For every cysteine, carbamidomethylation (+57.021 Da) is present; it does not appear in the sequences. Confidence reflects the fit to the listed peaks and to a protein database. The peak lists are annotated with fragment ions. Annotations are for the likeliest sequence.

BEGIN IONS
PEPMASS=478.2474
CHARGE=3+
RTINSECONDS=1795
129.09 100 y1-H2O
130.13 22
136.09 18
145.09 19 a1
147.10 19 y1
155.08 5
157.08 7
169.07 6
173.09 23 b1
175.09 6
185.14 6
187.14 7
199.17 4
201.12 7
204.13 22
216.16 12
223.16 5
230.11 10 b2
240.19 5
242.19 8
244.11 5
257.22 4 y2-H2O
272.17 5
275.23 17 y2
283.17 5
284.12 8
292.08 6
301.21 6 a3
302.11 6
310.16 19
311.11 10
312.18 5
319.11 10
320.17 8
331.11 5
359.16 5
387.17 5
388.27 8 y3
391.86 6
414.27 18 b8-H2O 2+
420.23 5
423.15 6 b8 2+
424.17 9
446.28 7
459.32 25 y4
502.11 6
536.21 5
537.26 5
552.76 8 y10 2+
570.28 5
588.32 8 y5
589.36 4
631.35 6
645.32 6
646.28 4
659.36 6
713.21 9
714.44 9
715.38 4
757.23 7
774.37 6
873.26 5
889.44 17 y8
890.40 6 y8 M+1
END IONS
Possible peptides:
1. [Carbamyl]-EGVSKDDAEALKK [0.85]
Elemental formula: C59H101N17O24
Organism: Escherichia coli
Precursor neutral mass: 1431.720 Da
Order not fixed by the main ion series: S4-K5, D6-A8

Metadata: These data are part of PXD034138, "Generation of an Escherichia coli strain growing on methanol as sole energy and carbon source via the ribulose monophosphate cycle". The origin of the sample is Escherichia coli. Recorded for this sample: material: cells. For digestion, trypsin was used. Measured on Orbitrap Fusion Lumos. Expect fragment mass errors of up to 0.5 m/z.